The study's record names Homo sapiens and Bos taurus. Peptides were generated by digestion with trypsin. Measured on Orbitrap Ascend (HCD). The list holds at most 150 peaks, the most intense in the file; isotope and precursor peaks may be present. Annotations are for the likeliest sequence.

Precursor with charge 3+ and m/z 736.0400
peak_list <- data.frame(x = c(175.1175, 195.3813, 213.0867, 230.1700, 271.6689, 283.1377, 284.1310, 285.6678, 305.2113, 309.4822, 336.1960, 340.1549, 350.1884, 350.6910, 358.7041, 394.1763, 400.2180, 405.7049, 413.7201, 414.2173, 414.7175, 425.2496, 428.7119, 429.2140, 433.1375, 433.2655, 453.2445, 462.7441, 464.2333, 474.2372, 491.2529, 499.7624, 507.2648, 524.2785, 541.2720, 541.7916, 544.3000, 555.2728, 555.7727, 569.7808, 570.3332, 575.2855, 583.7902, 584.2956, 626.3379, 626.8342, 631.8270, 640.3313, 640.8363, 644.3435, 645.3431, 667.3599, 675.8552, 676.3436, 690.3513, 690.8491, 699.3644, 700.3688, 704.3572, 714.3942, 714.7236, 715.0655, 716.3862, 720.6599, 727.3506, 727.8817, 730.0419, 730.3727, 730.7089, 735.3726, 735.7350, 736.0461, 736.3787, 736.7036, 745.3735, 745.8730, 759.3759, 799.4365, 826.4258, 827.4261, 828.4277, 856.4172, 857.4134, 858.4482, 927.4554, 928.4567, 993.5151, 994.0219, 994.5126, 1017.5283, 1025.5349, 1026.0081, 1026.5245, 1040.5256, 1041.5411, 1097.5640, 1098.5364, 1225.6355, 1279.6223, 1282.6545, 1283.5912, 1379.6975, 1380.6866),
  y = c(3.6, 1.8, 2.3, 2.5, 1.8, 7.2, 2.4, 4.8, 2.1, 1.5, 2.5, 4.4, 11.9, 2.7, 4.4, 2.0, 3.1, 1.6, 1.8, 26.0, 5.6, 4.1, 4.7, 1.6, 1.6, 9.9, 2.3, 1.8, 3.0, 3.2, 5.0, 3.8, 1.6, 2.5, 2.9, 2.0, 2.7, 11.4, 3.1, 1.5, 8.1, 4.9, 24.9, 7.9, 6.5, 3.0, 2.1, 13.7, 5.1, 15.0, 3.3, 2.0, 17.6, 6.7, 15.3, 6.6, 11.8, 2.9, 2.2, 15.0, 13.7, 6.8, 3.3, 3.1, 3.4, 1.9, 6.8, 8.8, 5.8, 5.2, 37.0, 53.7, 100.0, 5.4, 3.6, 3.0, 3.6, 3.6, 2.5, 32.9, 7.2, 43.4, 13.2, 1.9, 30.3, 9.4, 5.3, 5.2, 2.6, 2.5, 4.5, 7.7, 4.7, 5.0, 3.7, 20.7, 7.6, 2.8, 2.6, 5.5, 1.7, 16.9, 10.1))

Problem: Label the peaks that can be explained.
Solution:
  736.3787 precursor(3+) isotope
  736.0461 precursor(3+)
  856.4172 y8
  827.4261 b4
  927.4554 y9
  414.2173 b4(2+)
  583.7902 b8(2+)
  1097.5640 y11
  675.8552 b10(2+)
  1379.6975 y14
  690.3513 y14(2+)
  644.3435 y6
  640.3313 b9(2+)
  857.4134 y8 isotope
  350.1884 b3(2+)
  699.3644 b3
  555.2728 b7(2+)
  433.2655 b1
  928.4567 y9 isotope
  730.3727 precursor-H2O(3+) isotope
  570.3332 b2
  584.2956 b8(2+) isotope
  828.4277 b4 isotope
  283.1377 int(QPG)
  730.0419 precursor-H2O(3+)
  690.8491 y14(2+) isotope
  730.7089 precursor-H2O(3+) 2nd isotope
  414.7175 b4(2+) isotope
  1282.6545 y13
  640.8363 b9(2+) isotope
  491.2529 b6(2+)
  1040.5256 y10
  575.2855 b8-NH3(2+)
  285.6678 b2(2+)
  428.7119 y8(2+)
  759.3759 y7
  799.4365 a4
  745.3735 y15-H2O(2+)
  175.1175 y1
  645.3431 y6 isotope
  474.2372 y4
  555.7727 b7(2+) isotope
  464.2333 y9(2+)
  745.8730 y15-H2O(2+) isotope
  700.3688 b3 isotope
  1225.6355 y12
  350.6910 b3(2+) isotope
  524.2785 int(PGQGIA)
  453.2445 int(PGQGI)
  213.0867 int(PD)
  631.8270 b9-NH3(2+)
  305.2113 cleaved tag
  462.7441 b5(2+)
  429.2140 y8(2+) isotope
  405.7049 b4-NH3(2+)

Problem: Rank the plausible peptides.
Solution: [TMTpro]-QHEQPGQGIAPDAVNGQR
How sure: 0.99

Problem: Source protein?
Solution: Lipopolysaccharide-responsive and beige-like anchor protein (LRBA, P50851, Homo sapiens), residues 1279 to 1296.

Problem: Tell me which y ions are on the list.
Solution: y1, y4, y6, y7, y8, y9, y10, y11, y12, y13 and y14.